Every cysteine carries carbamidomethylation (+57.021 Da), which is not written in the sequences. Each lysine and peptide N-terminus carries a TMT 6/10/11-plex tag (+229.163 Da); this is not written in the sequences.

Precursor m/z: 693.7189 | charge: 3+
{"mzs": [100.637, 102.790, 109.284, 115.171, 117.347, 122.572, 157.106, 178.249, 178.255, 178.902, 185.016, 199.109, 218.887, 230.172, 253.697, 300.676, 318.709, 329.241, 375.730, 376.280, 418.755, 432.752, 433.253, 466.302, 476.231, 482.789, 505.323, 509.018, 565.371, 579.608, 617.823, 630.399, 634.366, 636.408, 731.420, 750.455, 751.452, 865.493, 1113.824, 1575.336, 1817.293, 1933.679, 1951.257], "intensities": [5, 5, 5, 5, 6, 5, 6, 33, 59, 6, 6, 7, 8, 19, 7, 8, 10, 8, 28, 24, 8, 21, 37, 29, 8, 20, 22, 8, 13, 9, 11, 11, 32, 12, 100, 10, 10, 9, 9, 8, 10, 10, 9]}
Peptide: VHVANNVGDNVPEEK, 99%
Modifications: only the fixed ones | Theoretical neutral mass: 2078.1162 Da | Share of listed intensity explained: 48% | Cleavages seen: 10 of 14 | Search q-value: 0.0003 | From protein: 3-hydroxyacyl-CoA dehydrogenase NAD-binding (Dhaf_4532, B8FWN5) | Residues: 261-275
Labelled peaks:
* 230.172 = intact tag
* 318.709 = b_4++
* 329.241 = b_1
* 375.730 = b_5++
* 376.280 = y_1
* 432.752 = b_6++
* 466.302 = b_2
* 505.323 = y_2
* 565.371 = b_3
* 634.366 = y_3
* 636.408 = b_4
* 731.420 = y_4
* 750.455 = b_5

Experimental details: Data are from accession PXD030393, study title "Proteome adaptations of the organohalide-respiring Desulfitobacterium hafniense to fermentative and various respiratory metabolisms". Organism(s): Desulfitobacterium hafniense DCB-2. Experimental condition: strain: DCB-2; material: cells; extract: OFF-Gel peptide fraction; fraction: 03. Cleavage enzyme: trypsin. Instrument = Orbitrap Fusion Lumos; fragmentation = HCD.